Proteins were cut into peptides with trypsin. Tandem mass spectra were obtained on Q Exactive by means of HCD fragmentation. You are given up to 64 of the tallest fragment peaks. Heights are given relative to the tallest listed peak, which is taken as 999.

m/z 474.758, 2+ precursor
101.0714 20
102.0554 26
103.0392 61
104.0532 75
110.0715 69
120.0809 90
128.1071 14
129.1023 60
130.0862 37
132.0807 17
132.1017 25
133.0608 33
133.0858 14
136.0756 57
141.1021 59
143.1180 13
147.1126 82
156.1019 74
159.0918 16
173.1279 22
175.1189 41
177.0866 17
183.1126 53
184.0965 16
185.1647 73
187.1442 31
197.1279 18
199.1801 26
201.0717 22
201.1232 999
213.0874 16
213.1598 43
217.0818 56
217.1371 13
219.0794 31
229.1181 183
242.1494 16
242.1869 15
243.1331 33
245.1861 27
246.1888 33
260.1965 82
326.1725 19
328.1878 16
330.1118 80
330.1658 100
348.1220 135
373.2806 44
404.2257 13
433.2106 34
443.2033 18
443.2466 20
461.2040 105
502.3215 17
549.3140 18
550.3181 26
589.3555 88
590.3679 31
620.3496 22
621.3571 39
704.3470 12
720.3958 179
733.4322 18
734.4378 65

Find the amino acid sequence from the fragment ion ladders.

Precursor at m/z 474.758 and 2+, hence neutral mass 947.501 Da.

y-ion series, C-terminus onward, starting at 19.018 (water plus a proton):
y1 147.1126: +128.0948 = K
y2 260.1965: +113.0839 = L/I
y3 373.2806: +113.0841 = L/I
y4 502.3215: +129.0409 = E
y5 589.3555: +87.0340 = S
y6 720.3958: +131.0403 = M
Delta (MH+ - last y): 228.11 = tentatively D + L/I, or E + V, or M + P, order unknown

Reading, N- to C-terminus: [228.11 Da]MSELLK (unresolved stretches are given as masses). Read L as L or I.

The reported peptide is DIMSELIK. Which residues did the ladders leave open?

228.11: DI, 228.111 by calculation
Its calculated mass is 947.500 Da, and the precursor gives 947.501.

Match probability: 0.99
Interpreted peaks: y1 at 147.1126, y2 at 260.1965, y3 at 373.2806, y4 at 502.3215, y5 at 589.3555, y6 at 720.3958, b2 at 229.1181, y1-H2O at 129.1023, y1-NH3 at 130.0862, y2-H2O at 242.1869, a2 at 201.1232, SE internal at 217.0818, MS internal at 219.0794, EL internal at 243.1331, MSE-H2O internal at 330.1118, SEL internal at 330.1658, MSE internal at 348.1220, SELI internal at 443.2466, IMSE internal at 461.2040, E immonium at 102.0554, M immonium at 104.0532